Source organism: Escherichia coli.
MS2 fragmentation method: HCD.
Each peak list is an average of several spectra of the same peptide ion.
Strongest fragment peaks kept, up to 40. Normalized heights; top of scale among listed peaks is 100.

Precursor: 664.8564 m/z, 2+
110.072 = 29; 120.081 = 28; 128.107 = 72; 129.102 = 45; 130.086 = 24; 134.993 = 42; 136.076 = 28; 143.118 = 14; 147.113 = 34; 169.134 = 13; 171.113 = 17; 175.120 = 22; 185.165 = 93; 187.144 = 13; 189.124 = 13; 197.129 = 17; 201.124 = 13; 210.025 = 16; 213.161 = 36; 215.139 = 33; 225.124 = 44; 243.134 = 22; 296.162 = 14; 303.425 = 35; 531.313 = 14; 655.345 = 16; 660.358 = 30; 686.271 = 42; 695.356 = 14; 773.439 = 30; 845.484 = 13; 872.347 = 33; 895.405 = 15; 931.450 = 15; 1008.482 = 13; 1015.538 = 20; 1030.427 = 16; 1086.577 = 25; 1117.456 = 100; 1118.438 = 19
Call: (ac)-LSANQIEGDIVK [high]
Modified residues: acetylation on the N-terminus
Elemental formula: C57H97N15O21
Monoisotopic mass: 1327.6983 Da
Residues whose order the peaks leave open: L1-S2, N4-Q5, G8-V11
Assignments: 147.113 y1, 531.313 y5, 660.358 y6, 773.439 y7, 1015.538 y9, 1086.577 y10, 243.134 b2, 129.102 y1-H2O, 130.086 y1-NH3, 225.124 b2-H2O, 296.162 b3-H2O, 128.107 a1, 215.139 a2